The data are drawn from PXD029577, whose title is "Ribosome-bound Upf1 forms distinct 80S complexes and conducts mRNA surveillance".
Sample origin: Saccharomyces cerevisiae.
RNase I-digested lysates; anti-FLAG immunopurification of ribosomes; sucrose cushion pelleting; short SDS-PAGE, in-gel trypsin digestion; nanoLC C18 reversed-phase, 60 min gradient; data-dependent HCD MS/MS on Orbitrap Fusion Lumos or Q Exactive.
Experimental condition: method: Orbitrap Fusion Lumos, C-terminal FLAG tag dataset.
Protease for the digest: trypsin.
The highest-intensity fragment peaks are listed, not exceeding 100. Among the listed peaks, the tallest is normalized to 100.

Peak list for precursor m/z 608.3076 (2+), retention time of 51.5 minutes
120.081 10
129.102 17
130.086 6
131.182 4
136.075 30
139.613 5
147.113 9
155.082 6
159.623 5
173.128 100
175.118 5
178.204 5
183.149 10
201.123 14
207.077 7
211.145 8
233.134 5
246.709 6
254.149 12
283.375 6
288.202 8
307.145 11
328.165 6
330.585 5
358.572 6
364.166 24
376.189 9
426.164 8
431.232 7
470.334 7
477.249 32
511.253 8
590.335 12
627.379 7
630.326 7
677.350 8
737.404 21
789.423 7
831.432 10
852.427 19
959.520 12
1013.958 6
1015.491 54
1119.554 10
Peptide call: SIYDFILGC[+57.0215]K - very high, 99%
Molecular formula: C56H86N12O16S | Theoretical neutral mass: 1214.6005 Da | Intensity explained: 66% | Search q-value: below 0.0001
Assigned peaks:
a_2: 173.128
y_8: 1015.491
y_4: 477.249
Y immonium: 136.075
y_3: 364.166
y_6: 737.404
y_7: 852.427
y_1-H2O: 129.102
b_2: 201.123
y_5: 590.335
y_2: 307.145
F immonium: 120.081
internal DFI: 376.189
y_1: 147.113
internal YDF: 426.164
y_1-NH3: 130.086